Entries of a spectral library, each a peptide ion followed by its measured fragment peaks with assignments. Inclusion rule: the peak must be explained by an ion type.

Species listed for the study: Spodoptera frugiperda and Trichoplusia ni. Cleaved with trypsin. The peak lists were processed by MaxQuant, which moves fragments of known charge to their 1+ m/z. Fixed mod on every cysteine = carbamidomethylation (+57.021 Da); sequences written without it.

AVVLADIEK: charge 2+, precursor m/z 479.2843
129.102	31	y1-H2O
130.086	11	y1-NH3
143.118	66	a2
147.113	29	y1
171.113	53	b2
258.146	9	y2-H2O
276.155	7	y2
300.155	15	internal LAD
389.237	7	y3
575.305	59	y5
688.388	83	y6
787.456	100	y7
Confidence: firm

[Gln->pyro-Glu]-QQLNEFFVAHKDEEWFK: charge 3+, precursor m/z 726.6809
120.081	30	immonium F
129.102	18	y1-H2O
130.086	6	y1-NH3
147.113	25	y1
159.092	18	immonium W
212.103	15	a2
228.134	28	internal LN
240.098	80	b2
244.092	28	internal NE
294.182	40	y2
295.144	5	internal FF
325.187	19	a3
353.183	18	b3
357.178	6	internal LNE
391.161	21	internal NEF
480.259	23	y3
538.227	6	internal NEFF
596.269	29	b5
609.300	7	y4
738.346	7	y5
853.374	32	y6
904.919	6	y14-NH3++
969.977	9	y15++
981.467	60	y7
1118.530	42	y8
1189.565	100	y9
1288.633	63	y10
1435.712	83	y11
1582.765	82	y12
1693.803	40	y13-H2O
1711.819	44	y13
1825.853	96	y14
Confidence: firm

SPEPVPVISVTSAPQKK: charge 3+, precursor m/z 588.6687
129.102	8	y1-H2O
147.112	8	y1
157.097	13	a2
169.134	18	internal PV-CO
185.092	13	b2
197.129	14	internal PV
226.118	9	internal PQ
500.318	20	y4
706.378	38	b7
759.438	55	y7
858.494	13	y8
945.545	47	y9
1254.740	100	y12
Confidence: firm

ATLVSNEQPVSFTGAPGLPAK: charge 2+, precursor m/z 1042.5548
147.112	3	y1
155.081	3	b2-H2O
187.107	3	internal VS
202.082	3	internal SN
215.138	2	internal TL
218.150	6	y2
244.092	2	internal NE
268.166	48	b3-H2O
286.177	13	b3
297.192	3	y3-H2O
300.191	2	internal LVS
315.203	57	y3
331.124	3	internal SNE
357.249	6	a4
372.152	3	internal NEQ
385.243	9	b4
428.286	2	y4
430.192	6	internal VSNE
454.266	2	b5-H2O
459.187	6	internal SNEQ
582.362	94	y6
653.395	6	y7
697.353	2	b7-H2O
698.342	5	b7-NH3
710.418	16	y8
715.362	8	b7
811.472	13	y9
825.404	3	b8-H2O
958.539	10	y10
1045.568	25	y11
1144.637	5	y12
1241.686	100	y13
1352.719	9	y14-NH3
1369.749	6	y14
1498.788	10	y15
1612.828	5	y16
Confidence: firm

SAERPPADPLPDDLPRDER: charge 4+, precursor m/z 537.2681
131.082	10	a2
159.077	6	b2
175.119	4	y1
183.149	5	internal PL-CO
211.144	2	internal PL
286.152	2	y2-H2O
304.162	27	y2
328.116	3	internal PDD
355.185	1	b7++
381.177	2	internal PPAD
444.221	3	b4
541.274	3	b5
655.320	2	y5-NH3
681.364	1	a7
709.363	5	b7
719.349	1	y12++
785.428	15	y6
806.385	5	b8-H2O
824.391	53	b8
842.922	3	y15-H2O++
900.455	11	y7
921.445	12	b9
998.454	1	y8-NH3
1015.483	4	y8
1034.526	2	b10
1095.503	1	y9-NH3
1112.534	100	y9
1225.621	5	y10
1322.672	34	y11
1685.824	4	y15-NH3
1702.852	3	y15
1858.953	4	y16
1987.987	32	y17
2059.017	10	y18
Confidence: firm